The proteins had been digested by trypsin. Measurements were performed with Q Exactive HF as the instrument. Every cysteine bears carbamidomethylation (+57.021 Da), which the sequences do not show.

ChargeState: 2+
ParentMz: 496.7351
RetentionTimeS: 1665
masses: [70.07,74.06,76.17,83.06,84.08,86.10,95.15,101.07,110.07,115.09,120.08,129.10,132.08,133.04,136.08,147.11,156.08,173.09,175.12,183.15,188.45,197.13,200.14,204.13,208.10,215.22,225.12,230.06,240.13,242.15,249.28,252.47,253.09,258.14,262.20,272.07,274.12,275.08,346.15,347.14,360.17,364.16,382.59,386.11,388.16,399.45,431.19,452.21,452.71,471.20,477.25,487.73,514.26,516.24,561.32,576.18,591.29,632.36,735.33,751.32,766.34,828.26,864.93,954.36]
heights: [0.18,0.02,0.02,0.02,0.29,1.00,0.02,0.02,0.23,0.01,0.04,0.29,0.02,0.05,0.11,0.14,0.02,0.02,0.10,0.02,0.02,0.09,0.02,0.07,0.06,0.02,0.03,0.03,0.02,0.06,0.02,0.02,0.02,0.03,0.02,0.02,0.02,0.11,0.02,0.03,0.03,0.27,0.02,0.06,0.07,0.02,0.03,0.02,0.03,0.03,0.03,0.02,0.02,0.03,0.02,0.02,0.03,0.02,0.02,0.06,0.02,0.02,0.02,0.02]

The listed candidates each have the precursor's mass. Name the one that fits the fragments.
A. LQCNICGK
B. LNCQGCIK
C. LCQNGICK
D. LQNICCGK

A, i.e. LQCNICGK.

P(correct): 0.99
Peak annotations:
K-NH3 immonium 84.08
L/I immonium 86.10
Q immonium 101.07
y1-H2O 129.10
C(cam) immonium 133.04
y1 147.11
y2 204.13
b2-NH3 225.12
b2 242.15
int. IC 274.12
int. CN 275.08
y3-H2O 346.15
y3-NH3 347.14
y3 364.16
int. CNI 388.16
y4 477.25
prec-H2O 2+ 487.73
y5 591.29
y6 751.32